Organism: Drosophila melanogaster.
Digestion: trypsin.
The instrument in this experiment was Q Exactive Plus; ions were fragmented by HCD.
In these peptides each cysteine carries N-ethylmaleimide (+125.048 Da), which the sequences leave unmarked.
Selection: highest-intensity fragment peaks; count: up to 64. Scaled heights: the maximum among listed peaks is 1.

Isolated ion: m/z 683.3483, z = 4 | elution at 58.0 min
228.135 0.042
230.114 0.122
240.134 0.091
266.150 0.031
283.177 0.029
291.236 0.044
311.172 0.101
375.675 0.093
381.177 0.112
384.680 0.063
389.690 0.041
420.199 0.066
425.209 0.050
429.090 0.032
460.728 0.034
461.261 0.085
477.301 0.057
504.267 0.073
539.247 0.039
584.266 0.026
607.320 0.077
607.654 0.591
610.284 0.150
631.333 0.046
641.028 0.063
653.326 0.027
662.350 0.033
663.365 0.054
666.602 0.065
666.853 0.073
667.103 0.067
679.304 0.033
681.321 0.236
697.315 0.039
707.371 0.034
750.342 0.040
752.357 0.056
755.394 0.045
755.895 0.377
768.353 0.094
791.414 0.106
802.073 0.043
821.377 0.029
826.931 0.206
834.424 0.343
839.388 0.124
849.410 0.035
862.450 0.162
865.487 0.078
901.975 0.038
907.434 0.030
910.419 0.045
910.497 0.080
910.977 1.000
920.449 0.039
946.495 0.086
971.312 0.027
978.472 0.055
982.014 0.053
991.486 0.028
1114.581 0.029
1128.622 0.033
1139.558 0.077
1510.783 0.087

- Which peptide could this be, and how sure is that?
  SAAPPADSAAAPAAAPAVEK[+8.0142]AEDADGEK[+8.0142]K[+8.0142]
Conf.: high, 99%
Alternative assignments: none in contention

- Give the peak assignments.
  230.114 → b3
240.134 → int(AAP)
266.150 → int(APP)
291.236 → y2
311.172 → int(AAAP)
381.177 → int(PPAD)
477.301 → y4
504.267 → y14^3
539.247 → int(PPADSA)
607.654 → y18^3
610.284 → b7
631.333 → y19^3
663.365 → y6
679.304 → b8-H2O
697.315 → b8
707.371 → y13^2
750.342 → b9-H2O
755.895 → y14^2
768.353 → b9
791.414 → y15^2
802.073 → y25^3
821.377 → b10-H2O
826.931 → y16^2
834.424 → y26^3
839.388 → b10
862.450 → y17^2
901.975 → y18-H2O^2
907.434 → y8
910.419 → b11
910.977 → y18^2
946.495 → y19^2
978.472 → y9
982.014 → y20^2
1114.581 → y10
1510.783 → y14